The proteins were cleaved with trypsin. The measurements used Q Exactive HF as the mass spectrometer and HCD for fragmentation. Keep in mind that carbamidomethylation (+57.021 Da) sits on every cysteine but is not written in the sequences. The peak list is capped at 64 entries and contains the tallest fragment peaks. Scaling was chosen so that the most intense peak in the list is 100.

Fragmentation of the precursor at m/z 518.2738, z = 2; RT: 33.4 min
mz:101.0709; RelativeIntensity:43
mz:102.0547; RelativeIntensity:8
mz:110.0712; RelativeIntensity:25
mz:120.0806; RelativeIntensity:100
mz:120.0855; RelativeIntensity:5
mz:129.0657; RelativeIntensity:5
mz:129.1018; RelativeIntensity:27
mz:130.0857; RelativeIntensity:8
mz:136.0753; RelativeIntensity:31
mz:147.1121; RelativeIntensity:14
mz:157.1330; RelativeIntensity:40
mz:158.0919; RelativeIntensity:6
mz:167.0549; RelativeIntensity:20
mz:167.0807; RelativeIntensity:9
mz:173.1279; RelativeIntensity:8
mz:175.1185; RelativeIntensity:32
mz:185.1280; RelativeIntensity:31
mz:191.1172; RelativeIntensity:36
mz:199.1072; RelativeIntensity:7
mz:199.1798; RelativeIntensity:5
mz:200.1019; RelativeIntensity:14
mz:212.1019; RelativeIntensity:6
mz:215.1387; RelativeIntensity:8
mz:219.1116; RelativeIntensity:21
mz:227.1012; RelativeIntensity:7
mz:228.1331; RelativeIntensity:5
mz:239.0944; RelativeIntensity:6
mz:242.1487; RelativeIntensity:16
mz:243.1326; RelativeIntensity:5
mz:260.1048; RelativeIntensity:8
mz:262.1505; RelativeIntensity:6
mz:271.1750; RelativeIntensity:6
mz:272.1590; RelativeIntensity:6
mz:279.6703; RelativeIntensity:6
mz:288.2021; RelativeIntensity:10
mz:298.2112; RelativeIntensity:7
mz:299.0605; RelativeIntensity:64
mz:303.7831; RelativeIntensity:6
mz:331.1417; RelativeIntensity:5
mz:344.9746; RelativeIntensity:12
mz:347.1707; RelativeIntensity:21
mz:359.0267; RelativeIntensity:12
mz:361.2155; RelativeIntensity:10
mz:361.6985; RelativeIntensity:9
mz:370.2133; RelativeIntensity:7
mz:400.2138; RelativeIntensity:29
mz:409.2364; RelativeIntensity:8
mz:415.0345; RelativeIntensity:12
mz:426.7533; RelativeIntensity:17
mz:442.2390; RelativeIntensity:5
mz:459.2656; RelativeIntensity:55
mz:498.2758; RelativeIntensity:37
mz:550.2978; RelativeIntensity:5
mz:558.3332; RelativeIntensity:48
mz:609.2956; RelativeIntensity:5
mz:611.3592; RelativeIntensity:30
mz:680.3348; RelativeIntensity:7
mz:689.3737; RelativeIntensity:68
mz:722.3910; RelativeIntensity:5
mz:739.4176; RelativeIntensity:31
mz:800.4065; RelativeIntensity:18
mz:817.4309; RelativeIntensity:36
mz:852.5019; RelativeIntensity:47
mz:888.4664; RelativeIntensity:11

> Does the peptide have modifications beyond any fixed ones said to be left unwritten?
No reportable modification.

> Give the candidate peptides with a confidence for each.
1. FAQMVGNIR | almost certain

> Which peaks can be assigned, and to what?
120.0806 → F immonium
689.3737 → y6
459.2656 → y4
558.3332 → y5
101.0709 → Q immonium
191.1172 → a2
817.4309 → y7
175.1185 → y1
219.1116 → b2
347.1707 → b3
800.4065 → y7-NH3
888.4664 → y8
288.2021 → y2
279.6703 → y5²⁺
271.1750 → y2-NH3
158.0919 → y1-NH3
442.2390 → y4-NH3
331.1417 → internal AQM

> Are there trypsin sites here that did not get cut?
None were missed.